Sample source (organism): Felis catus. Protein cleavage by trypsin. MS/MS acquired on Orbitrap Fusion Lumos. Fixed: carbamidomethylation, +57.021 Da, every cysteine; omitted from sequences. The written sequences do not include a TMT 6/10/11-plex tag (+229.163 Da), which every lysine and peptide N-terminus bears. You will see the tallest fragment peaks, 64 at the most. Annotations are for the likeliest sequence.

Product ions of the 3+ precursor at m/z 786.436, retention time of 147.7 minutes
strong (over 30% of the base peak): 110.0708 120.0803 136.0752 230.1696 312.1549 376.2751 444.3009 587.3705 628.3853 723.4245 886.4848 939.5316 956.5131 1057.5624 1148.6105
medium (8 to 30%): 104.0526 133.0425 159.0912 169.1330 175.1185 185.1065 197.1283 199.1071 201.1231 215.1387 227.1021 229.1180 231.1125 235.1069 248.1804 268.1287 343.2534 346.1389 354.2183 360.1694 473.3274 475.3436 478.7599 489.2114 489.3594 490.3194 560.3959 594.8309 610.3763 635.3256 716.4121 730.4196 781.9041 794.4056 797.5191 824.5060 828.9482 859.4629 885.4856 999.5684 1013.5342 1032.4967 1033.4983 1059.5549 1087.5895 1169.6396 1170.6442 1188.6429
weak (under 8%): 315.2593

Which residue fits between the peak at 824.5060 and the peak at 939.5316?
Delta = 115.0256; match: aspartate (D) (residue mass 115.0269).

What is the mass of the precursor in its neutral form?
It is 2356.286 Da, since (m/z − 1.00728) × 3 gives that value.

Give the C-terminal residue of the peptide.
Residue: arginine (R).

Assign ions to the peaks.
175.1185 -> y1, 730.4196 -> y6, 859.4629 -> y7, 956.5131 -> y8, 478.7599 -> y8(2+), 1057.5624 -> y9, 1170.6442 -> y10, 343.2534 -> b1, 444.3009 -> b2, 628.3853 -> b4, 824.5060 -> b6, 939.5316 -> b7, 610.3763 -> b4-H2O, 1169.6396 -> b9-H2O, 315.2593 -> a1, 312.1549 -> int PVD, 120.0803 -> imm. F, 230.1696 -> intact tag

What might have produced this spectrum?
#1 LTPSPVDFTITPETLQNVR (secure)

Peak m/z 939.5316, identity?
Identity of m/z 939.5316: b7 - the first 7 residues (LTPSPVD), charge 1+.